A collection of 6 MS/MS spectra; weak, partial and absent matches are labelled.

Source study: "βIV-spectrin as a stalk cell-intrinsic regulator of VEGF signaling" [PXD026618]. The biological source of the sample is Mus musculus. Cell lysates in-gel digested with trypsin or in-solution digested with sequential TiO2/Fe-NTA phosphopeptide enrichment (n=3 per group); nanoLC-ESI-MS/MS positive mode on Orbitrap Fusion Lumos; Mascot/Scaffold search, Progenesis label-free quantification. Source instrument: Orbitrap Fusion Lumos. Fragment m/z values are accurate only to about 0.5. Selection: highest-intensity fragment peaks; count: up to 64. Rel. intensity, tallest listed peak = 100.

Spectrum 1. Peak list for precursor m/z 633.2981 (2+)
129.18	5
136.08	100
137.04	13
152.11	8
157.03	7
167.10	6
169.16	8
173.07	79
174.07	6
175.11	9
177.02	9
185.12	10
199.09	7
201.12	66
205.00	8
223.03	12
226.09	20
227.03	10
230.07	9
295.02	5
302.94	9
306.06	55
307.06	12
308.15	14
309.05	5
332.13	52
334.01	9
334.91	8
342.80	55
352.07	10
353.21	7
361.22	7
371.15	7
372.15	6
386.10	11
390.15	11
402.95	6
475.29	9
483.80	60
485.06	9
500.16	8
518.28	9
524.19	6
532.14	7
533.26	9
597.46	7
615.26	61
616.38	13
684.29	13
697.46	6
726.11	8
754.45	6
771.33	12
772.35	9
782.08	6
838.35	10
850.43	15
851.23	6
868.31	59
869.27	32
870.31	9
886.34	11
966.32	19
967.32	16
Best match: SIVPSS[+79.9663]PQSQR (about even); else SIVPS[+79.9663]SPQSQR (about even)
Species: Mus musculus
Assigned peaks for the leading candidate:
175.11 → y1
390.15 → y3
518.28 → y4
615.26 → y5
308.15 → y5++
869.27 → y7
966.32 → y8
483.80 → y8++
533.26 → y9++
201.12 → b2
157.03 → y1-H2O
500.16 → y4-H2O
684.29 → y6-H3PO4
342.80 → y6-H3PO4++
771.33 → y7-H3PO4
386.10 → y7-H3PO4++
868.31 → y8-H3PO4
524.19 → y9-H2O++
173.07 → a2
616.38 → y5 13C
870.31 → y7 13C

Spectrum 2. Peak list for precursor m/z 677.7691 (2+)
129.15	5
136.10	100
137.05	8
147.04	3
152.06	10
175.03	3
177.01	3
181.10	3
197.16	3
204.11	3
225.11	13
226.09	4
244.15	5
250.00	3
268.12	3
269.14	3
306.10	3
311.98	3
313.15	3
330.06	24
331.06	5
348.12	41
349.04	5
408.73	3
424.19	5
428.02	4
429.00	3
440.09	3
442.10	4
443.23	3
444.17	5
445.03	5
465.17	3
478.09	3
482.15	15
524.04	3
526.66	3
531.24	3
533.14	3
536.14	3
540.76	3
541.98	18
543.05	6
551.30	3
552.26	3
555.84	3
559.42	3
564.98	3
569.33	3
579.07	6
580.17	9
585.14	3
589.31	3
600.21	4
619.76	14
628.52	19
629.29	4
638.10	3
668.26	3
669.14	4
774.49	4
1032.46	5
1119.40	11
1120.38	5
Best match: HSEEANFES[+79.9663]PK (almost certain)
Formula: C54H80N15O24P
Species: Mus musculus
Assigned peaks:
147.04 → y1
244.15 → y2
225.11 → b2
668.26 → b6
129.15 → y1-H2O
313.15 → y3-H3PO4
442.10 → y4-H3PO4
589.31 → y5-H3PO4
774.49 → y7-H3PO4
1032.46 → y9-H3PO4
1119.40 → y10-H3PO4
465.17 → b4-H2O
536.14 → b5-H2O
197.16 → a2
1120.38 → y10-H3PO4 13C

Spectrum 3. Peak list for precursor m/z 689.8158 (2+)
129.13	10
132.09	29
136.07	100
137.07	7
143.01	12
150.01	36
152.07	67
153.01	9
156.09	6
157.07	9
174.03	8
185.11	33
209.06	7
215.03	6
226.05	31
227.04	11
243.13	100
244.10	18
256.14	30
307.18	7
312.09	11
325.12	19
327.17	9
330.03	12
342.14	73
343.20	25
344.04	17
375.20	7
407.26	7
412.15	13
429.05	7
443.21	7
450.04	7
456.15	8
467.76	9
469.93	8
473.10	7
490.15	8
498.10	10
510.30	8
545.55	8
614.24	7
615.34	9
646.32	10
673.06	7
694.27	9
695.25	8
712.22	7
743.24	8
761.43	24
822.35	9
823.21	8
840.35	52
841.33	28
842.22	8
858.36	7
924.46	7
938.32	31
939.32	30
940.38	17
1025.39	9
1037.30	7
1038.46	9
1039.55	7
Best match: NQVVPESDS[+79.9663]PVK (almost certain)
Formula: C55H92N15O24P
Species: Mus musculus
Assigned peaks:
343.20 → y3
712.22 → y6
841.33 → y7
938.32 → y8
1037.30 → y9
243.13 → b2
342.14 → b3
129.13 → y1-H2O
614.24 → y6-H3PO4
694.27 → y6-H2O
743.24 → y7-H3PO4
840.35 → y8-H3PO4
1038.46 → y10-H3PO4
226.05 → b2-NH3
325.12 → b3-NH3
215.03 → a2
412.15 → y4-H3PO4 or y7-H2O++
842.22 → y7 13C
1039.55 → y10-H3PO4 13C

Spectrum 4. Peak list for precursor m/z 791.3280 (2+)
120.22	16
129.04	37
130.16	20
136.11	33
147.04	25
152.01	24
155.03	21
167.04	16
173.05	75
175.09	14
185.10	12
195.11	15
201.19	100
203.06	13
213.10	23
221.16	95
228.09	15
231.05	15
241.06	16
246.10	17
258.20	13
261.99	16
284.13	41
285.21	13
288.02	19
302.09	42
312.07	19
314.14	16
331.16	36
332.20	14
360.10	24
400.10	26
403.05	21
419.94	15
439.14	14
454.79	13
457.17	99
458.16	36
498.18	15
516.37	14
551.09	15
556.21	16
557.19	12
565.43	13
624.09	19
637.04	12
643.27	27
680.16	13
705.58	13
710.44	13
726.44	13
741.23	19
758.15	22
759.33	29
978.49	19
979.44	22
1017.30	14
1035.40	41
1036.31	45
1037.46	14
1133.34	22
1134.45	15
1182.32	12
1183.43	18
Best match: AETFGGYDSVGS[+79.9663]PSK (almost certain)
Formula: C65H97N16O28P
Species: Mus musculus
Assigned peaks:
147.04 → y1
331.16 → y3
498.18 → y4
741.23 → y7
1133.34 → y11
201.19 → b2
302.09 → b3
129.04 → y1-H2O
314.14 → y3-NH3
400.10 → y4-H3PO4
457.17 → y5-H3PO4
556.21 → y6-H3PO4
643.27 → y7-H3PO4
978.49 → y10-H3PO4
1035.40 → y11-H3PO4
284.13 → b3-H2O
173.05 → a2
136.11 → imm. Y
458.16 → y5-H3PO4 13C
1134.45 → y11 13C

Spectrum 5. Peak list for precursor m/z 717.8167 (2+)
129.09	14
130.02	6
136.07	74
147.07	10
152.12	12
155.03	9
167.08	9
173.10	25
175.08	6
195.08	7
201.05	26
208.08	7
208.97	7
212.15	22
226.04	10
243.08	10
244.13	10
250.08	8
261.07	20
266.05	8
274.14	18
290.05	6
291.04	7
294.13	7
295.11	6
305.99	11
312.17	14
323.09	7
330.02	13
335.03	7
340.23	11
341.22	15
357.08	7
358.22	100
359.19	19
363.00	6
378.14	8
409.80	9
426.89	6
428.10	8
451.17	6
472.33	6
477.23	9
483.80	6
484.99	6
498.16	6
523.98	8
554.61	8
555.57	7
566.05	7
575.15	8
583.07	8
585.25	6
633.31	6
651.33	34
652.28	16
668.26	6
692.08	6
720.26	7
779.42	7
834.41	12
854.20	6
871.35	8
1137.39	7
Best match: AESSQNS[+79.9663]PPVPNK (highly likely)
Formula: C56H92N17O25P
Species: Mus musculus
Assigned peaks:
147.07 → y1
261.07 → y2
358.22 → y3
651.33 → y6
409.80 → y7++
201.05 → b2
129.09 → y1-H2O
243.08 → y2-H2O
340.23 → y3-H2O
341.22 → y3-NH3
720.26 → y7-H3PO4
834.41 → y8-H3PO4
357.08 → b4-H2O
173.10 → a2
359.19 → y3 13C
652.28 → y6 13C

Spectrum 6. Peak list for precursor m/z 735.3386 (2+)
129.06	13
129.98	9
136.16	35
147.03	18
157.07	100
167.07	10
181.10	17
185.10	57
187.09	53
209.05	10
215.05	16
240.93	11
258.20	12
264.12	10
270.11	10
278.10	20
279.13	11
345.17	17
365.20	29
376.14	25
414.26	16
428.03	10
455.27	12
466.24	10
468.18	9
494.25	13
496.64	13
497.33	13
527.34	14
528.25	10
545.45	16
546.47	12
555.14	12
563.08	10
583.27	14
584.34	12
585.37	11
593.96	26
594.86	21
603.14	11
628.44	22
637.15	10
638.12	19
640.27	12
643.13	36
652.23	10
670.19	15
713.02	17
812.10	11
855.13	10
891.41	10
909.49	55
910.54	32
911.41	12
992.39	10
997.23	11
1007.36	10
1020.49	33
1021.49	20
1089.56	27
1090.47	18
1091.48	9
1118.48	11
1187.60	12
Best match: SPPT[+79.9663]PTALLS[+79.9663]PTK (highly likely)
Formula: C59H102N14O25P2
Species: Mus musculus
Assigned peaks:
147.03 → y1
345.17 → y3
1007.36 → y9
185.10 → b2
129.06 → y1-H2O
414.26 → y4-H3PO4
494.25 → y4-H2O
527.34 → y5-H3PO4
640.27 → y6-H3PO4
909.49 → y9-H3PO4
1187.60 → y11-H3PO4
167.07 → b2-H2O
264.12 → b3-H2O
365.20 → b4-H3PO4
157.07 → a2